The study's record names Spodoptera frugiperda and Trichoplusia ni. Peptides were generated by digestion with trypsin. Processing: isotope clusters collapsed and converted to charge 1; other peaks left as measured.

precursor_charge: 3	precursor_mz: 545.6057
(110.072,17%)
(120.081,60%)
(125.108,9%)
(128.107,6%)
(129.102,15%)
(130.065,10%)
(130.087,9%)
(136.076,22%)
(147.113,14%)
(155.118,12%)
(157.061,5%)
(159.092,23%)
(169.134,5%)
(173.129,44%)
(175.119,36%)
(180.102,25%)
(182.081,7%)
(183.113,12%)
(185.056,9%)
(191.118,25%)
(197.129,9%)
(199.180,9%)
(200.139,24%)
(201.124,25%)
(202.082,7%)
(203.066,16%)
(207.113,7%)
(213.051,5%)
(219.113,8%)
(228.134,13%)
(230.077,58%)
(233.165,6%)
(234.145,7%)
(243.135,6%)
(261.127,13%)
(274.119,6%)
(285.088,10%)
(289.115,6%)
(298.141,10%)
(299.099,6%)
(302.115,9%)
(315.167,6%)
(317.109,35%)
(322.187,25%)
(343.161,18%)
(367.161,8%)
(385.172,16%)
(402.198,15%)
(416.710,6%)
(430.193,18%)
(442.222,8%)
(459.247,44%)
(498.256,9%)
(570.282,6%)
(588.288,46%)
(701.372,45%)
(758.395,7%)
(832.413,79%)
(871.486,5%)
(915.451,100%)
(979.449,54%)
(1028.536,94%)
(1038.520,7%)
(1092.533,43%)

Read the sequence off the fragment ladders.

At charge 3+, a precursor m/z of 545.6057 gives a neutral mass of 1633.795 Da.

y ladder (C-terminus first), start = water + proton (19.018):
y1 175.119: +156.101 = R
y2 322.187: +147.068 = F
y3 459.247: +137.060 = H
y4 588.288: +129.041 = E
y5 701.372: +113.084 = L/I
y6 832.413: +131.041 = M
y7 979.449: +147.036 = M(+15.99)
y8 1092.533: +113.084 = L/I
Mass difference, last y ion to MH+: 542.27 = a gap, left open

b series (read from the N-terminus; start 1.007, a proton):
b2 201.124: +200.117 = a gap that may be L/I + S, or T + V (this step gives no order)
b4 430.193: +229.069 = a gap that may be D + N (this step gives no order)

From b 430.193, y 1092.533 and the neutral mass: 113.08 = L/I

So far the sequence reads {200.117}{229.069}LLM[+15.9949]MLEHFR, with masses in place of the unread parts. L = Leu or Ile.

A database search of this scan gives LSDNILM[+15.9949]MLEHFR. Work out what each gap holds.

Gap 200.117 -> LS (200.116)
Gap 229.069 -> DN (229.070)
Total: 1633.796 Da calculated, 1633.795 Da from the precursor.

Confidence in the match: 0.99
Identified fragments:
m/z 110.072: immonium H
m/z 120.081: immonium F
m/z 173.129: a2
m/z 175.119: y1
m/z 183.113: b2-H2O
m/z 185.056: int(SD-H2O)
m/z 200.139: int(NI-CO)
m/z 201.124: b2
m/z 202.082: int(DN-CO)
m/z 203.066: int(SD)
m/z 228.134: int(NI)
m/z 230.077: int(DN)
m/z 243.135: int(LE)
m/z 261.127: int(LM[+15.9949])
m/z 298.141: b3-H2O
m/z 299.099: int(SDN-H2O)
m/z 317.109: int(SDN)
m/z 322.187: y2
m/z 343.161: int(DNI)
m/z 402.198: a4
m/z 416.710: y6++
m/z 430.193: b4
m/z 442.222: y3-NH3
m/z 459.247: y3
m/z 570.282: y4-H2O
m/z 588.288: y4
m/z 701.372: y5
m/z 832.413: y6
m/z 915.451: y7-CH4SO
m/z 979.449: y7
m/z 1028.536: y8-CH4SO
m/z 1092.533: y8